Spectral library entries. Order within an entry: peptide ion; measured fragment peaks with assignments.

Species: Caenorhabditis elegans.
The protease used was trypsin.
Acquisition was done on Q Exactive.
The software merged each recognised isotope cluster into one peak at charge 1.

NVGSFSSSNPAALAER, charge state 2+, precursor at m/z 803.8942
m/z 142.061, ab 2
m/z 152.057, ab 17
m/z 174.159, ab 1
m/z 186.123, ab 10, assignment a(2)
m/z 214.118, ab 6, assignment b(2)
m/z 375.197, ab 1, assignment y(3)
m/z 442.067, ab 2
m/z 636.726, ab 1
m/z 727.411, ab 7, assignment y(7)
m/z 745.008, ab 2
m/z 841.451, ab 2, assignment y(8)
m/z 928.498, ab 1, assignment y(9)
m/z 929.490, ab 1
m/z 1015.522, ab 5, assignment y(10)
m/z 1102.543, ab 8, assignment y(11)
m/z 1126.532, ab 1
m/z 1249.609, ab 2, assignment y(12)
m/z 1336.639, ab 1, assignment y(13)
m/z 1393.656, ab 9, assignment y(14)
m/z 1394.677, ab 5
m/z 1605.857, ab 100
Posterior probability: 99%

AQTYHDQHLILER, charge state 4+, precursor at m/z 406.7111
m/z 140.082, ab 4
m/z 143.118, ab 11
m/z 147.113, ab 7
m/z 158.092, ab 5, assignment y(1)-NH3
m/z 166.050, ab 4
m/z 169.133, ab 42
m/z 171.112, ab 8
m/z 173.092, ab 3
m/z 173.128, ab 4
m/z 175.119, ab 36, assignment y(1)
m/z 183.076, ab 4, assignment b(2)-NH3
m/z 187.144, ab 4
m/z 197.128, ab 16
m/z 199.181, ab 4
m/z 200.104, ab 4, assignment b(2)
m/z 201.087, ab 7
m/z 207.112, ab 4
m/z 215.139, ab 2
m/z 233.611, ab 10
m/z 237.122, ab 8
m/z 248.070, ab 4
m/z 249.098, ab 4
m/z 251.103, ab 3
m/z 253.092, ab 5
m/z 255.145, ab 22
m/z 272.171, ab 39
m/z 287.135, ab 2, assignment y(2)-NH3
m/z 301.146, ab 4
m/z 304.162, ab 5, assignment y(2)
m/z 322.143, ab 4
m/z 371.241, ab 10
m/z 389.251, ab 3
m/z 417.245, ab 27, assignment y(3)
m/z 445.763, ab 3, assignment y(7)-H2O++
m/z 446.261, ab 5, assignment y(7)-NH3++
m/z 466.215, ab 12
m/z 482.717, ab 6
m/z 484.324, ab 4
m/z 518.291, ab 3
m/z 519.234, ab 93
m/z 530.330, ab 36, assignment y(4)
m/z 555.363, ab 3
m/z 615.346, ab 100
m/z 629.279, ab 41
m/z 632.319, ab 13
m/z 642.393, ab 26
m/z 643.409, ab 26, assignment y(5)
m/z 664.297, ab 3
m/z 665.324, ab 3
m/z 695.420, ab 3
m/z 713.427, ab 13
m/z 756.294, ab 3
m/z 764.347, ab 63
m/z 780.471, ab 6, assignment y(6)
m/z 785.366, ab 8
m/z 792.341, ab 70
m/z 835.384, ab 17
m/z 863.381, ab 89
m/z 865.359, ab 18
m/z 893.357, ab 8
m/z 906.441, ab 3
m/z 992.423, ab 42
m/z 1160.616, ab 23, assignment y(9)
m/z 1535.764, ab 16, assignment y(12)-NH3
Posterior probability: 99%

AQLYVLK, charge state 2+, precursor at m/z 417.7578
m/z 146.060, ab 9
m/z 147.113, ab 72, assignment y(1)
m/z 155.081, ab 7
m/z 159.091, ab 23
m/z 166.050, ab 31
m/z 170.060, ab 21
m/z 172.107, ab 7, assignment a(2)
m/z 173.128, ab 67
m/z 175.119, ab 33
m/z 183.076, ab 69, assignment b(2)-NH3
m/z 185.165, ab 11
m/z 186.123, ab 17
m/z 197.128, ab 5
m/z 200.103, ab 85, assignment b(2)
m/z 201.123, ab 6
m/z 203.118, ab 4
m/z 212.102, ab 8
m/z 221.128, ab 19
m/z 223.107, ab 8
m/z 234.144, ab 9
m/z 235.145, ab 12
m/z 236.647, ab 4
m/z 240.097, ab 16
m/z 242.186, ab 13, assignment y(2)-H2O
m/z 249.098, ab 7
m/z 249.159, ab 20
m/z 260.197, ab 89, assignment y(2)
m/z 263.139, ab 14
m/z 272.175, ab 16
m/z 277.154, ab 80
m/z 300.155, ab 9
m/z 313.187, ab 9, assignment b(3)
m/z 347.229, ab 6
m/z 359.265, ab 36, assignment y(3)
m/z 361.197, ab 24
m/z 376.223, ab 66, assignment int LYV
m/z 382.135, ab 6
m/z 388.188, ab 17
m/z 405.213, ab 5, assignment int QLY
m/z 432.235, ab 21
m/z 442.198, ab 5
m/z 455.259, ab 7
m/z 456.246, ab 14
m/z 457.252, ab 16
m/z 459.260, ab 11
m/z 472.287, ab 55
m/z 480.219, ab 4
m/z 487.255, ab 14
m/z 519.754, ab 4
m/z 522.329, ab 47, assignment y(4)
m/z 533.293, ab 11
m/z 534.296, ab 11
m/z 579.302, ab 44
m/z 585.372, ab 6
m/z 621.366, ab 21
m/z 635.413, ab 100, assignment y(5)
m/z 647.379, ab 10
m/z 672.403, ab 12
m/z 745.328, ab 8
m/z 745.462, ab 34
m/z 746.444, ab 58, assignment y(6)-NH3
m/z 763.473, ab 4, assignment y(6)
m/z 766.426, ab 6
m/z 800.455, ab 19
Posterior probability: 99%